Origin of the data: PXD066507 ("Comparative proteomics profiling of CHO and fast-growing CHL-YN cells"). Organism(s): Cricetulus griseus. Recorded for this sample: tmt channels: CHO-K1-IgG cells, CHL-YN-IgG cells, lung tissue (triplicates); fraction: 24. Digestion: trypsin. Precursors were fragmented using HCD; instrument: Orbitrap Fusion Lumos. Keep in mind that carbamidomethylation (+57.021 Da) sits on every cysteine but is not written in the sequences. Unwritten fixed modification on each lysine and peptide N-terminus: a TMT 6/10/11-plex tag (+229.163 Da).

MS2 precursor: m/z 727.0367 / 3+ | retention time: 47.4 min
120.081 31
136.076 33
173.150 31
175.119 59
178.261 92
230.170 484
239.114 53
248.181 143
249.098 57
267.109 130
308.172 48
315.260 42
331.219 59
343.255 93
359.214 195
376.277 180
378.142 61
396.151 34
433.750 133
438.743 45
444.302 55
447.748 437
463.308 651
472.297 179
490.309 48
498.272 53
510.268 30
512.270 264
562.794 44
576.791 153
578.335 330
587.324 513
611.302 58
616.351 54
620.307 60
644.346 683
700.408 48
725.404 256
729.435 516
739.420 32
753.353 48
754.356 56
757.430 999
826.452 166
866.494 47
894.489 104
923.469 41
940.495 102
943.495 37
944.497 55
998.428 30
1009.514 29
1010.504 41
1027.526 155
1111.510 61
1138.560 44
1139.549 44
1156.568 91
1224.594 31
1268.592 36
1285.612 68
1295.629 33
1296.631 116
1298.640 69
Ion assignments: 376.277 y(1) +K, 463.308 y(2) +S, 578.335 y(3) +D, 725.404 y(4) +F, 826.452 y(5) +T, 940.495 y(6) +N, 1027.526 y(7) +S, 1156.568 y(8) +E, 1285.612 y(9) +E, 359.214 b(1) +E, 472.297 b(2) +I, 587.324 b(3) +N(+0.98), 644.346 b(4) +G, 757.430 b(5) +I, 894.489 b(6) +H, 447.748 b(6)^2, 512.270 b(7)^2 +E, 576.791 b(8)^2 +E, 620.307 b(9)^2 +S, 923.469 y(6)-NH3, 1009.514 y(7)-H2O, 1010.504 y(7)-NH3, 1138.560 y(8)-H2O, 1139.549 y(8)-NH3, 1268.592 y(9)-NH3, 739.420 b(5)-H2O, 438.743 b(6)-H2O^2, 611.302 b(9)-H2O^2, 331.219 a(1), 444.302 a(2), 616.351 a(4), 729.435 a(5), 866.494 a(6), 239.114 int. HE-CO, 249.098 int. HE-H2O, 267.109 int. HE, 308.172 int. GIH, 378.142 int. HEE-H2O, 396.151 int. HEE, 120.081 Imm-F, 230.170 tag ion
Sequence: EIN(+0.98)GIHEESNTFDSK
Certainty: very strong
Also possible: nothing close
Formula: C88[13C]8H149N21[15N]2O34
Monoisotopic mass: 2178.0846 Da
Mass error: +1.7 ppm
Intensity explained: 85%
Order not fixed by the main ion series: none